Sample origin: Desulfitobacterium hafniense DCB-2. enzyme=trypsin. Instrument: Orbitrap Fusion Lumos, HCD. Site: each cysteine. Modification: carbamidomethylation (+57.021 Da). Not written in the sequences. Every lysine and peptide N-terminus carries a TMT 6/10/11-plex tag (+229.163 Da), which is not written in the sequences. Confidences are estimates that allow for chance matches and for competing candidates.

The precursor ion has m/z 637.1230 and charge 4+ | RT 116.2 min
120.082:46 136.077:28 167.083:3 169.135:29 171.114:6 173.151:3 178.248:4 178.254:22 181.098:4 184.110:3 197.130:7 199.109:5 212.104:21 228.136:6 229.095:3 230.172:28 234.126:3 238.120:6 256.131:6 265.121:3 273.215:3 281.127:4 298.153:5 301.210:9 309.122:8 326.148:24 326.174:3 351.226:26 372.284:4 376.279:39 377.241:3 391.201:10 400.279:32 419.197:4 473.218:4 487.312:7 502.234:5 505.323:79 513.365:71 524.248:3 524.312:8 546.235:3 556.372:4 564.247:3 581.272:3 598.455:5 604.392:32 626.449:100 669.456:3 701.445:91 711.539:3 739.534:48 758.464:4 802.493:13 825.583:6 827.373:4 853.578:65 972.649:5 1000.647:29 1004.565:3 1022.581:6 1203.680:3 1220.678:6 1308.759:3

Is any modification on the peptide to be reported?
No reportable modification.

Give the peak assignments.
120.082 is immonium F, 136.077 is immonium Y, 169.135 is internal PV-28, 171.114 is internal PT-28, 181.098 is internal PT-18, 184.110 is internal PN-28, 197.130 is internal PV, 199.109 is internal PT, 212.104 is internal PN, 228.136 is internal LN, 229.095 is internal NN, 230.172 is intact tag, 238.120 is internal PTG-18, 256.131 is internal PTG, 265.121 is internal YT, 273.215 is a_1, 301.210 is b_1, 326.148 is internal PNN, 326.174 is internal PVE, 351.226 is y_4^2, 372.284 is a_2, 376.279 is y_1, 400.279 is b_2, 419.197 is internal PTGY, 473.218 is internal NFPN, 487.312 is y_2-18, 505.323 is y_2, 513.365 is b_3, 524.248 is internal PNNPT, 581.272 is internal PNNPTG, 598.455 is a_4, 604.392 is y_3, 626.449 is b_4, 701.445 is y_4, 711.539 is a_5, 739.534 is b_5, 802.493 is y_5, 825.583 is a_6, 853.578 is b_6, 972.649 is a_7, 1000.647 is b_7, 1004.565 is y_7-18, 1022.581 is y_7, 1220.678 is y_9, 1308.759 is b_10-17

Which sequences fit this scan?
AVLLLNFPNNPTGYTPVEK, probability 99%

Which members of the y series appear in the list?
y1, y2, y3, y4, y5, y7 and y9.

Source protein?
Aminotransferase class I and II (Dhaf_2948, B8FYP8), residues 192 to 210.

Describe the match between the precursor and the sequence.
m/z calculated: 637.1162. Resulting error: +10.6 ppm.